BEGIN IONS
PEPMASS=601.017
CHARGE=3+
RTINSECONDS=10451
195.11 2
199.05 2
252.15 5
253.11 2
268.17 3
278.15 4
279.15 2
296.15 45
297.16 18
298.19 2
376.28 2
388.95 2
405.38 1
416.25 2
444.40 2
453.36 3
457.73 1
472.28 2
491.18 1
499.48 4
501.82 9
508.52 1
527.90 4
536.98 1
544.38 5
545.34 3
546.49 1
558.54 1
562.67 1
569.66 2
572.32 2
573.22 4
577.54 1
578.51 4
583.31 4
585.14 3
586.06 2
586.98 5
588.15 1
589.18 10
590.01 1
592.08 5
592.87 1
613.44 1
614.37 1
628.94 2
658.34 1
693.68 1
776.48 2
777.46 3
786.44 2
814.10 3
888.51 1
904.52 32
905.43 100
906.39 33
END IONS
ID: (tmt)-LQGLSVSTGALEQIR (90%)
Mods: a TMT 6/10/11-plex tag on the N-terminus; Molecular formula: C75[13C]4H138N21[15N]O25; Calculated mass: 1800.0308 Da; Intensity explained: 5%; Cleavages seen: 3 of 14; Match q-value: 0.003; Taxon: Mus musculus; Measured neutral mass: 1800.029 Da; Order not fixed by the main ion series: L1-T8, G9-E12, Q13-I14
Assignments:
416.25,y3
453.36,b2-H2O
499.48,b8-H2O^2
527.90,b9-H2O^2
786.44,y7
814.10,b14^2

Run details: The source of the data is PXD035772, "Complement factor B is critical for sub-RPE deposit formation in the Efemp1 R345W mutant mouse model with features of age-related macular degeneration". Species: Mus musculus. Proteins were digested with trypsin. Instrument: Orbitrap Fusion Lumos; fragmentation: CID. Expect fragment mass errors of up to 0.5 m/z.